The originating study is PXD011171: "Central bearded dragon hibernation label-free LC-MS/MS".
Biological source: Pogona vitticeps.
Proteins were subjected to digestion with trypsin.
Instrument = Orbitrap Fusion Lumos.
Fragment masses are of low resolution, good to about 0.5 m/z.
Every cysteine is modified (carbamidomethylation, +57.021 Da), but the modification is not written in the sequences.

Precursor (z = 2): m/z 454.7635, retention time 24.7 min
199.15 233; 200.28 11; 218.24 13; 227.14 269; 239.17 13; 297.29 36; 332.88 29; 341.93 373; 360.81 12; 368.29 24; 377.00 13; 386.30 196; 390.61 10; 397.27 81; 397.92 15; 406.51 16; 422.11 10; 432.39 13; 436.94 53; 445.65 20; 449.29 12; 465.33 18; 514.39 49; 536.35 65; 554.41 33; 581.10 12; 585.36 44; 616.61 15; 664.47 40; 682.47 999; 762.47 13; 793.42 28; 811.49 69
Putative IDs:
1) PEPAKPAAK (confidence 99%)
Modifications: none; Calculated mass: 907.5127 Da; Precursor error: -0.3 ppm; Bond coverage: 7 of 8; From protein: Myosin-binding protein C, fast-type isoform X1 (MYBPC2, A0A6J0UT60); Taxon: Pogona vitticeps; Neutral mass: 907.512 Da; Residues the ladder does not order: P6-A7
Fragment assignments: 199.15 -> a_2, 218.24 -> y_2, 227.14 -> b_2, 341.93 -> y_7 2+, 368.29 -> y_4-H2O, 386.30 -> y_4, 397.27 -> y_8-H2O 2+, 514.39 -> y_5, 585.36 -> y_6, 664.47 -> y_7-H2O, 682.47 -> y_7, 762.47 -> b_8, 793.42 -> y_8-H2O, 811.49 -> y_8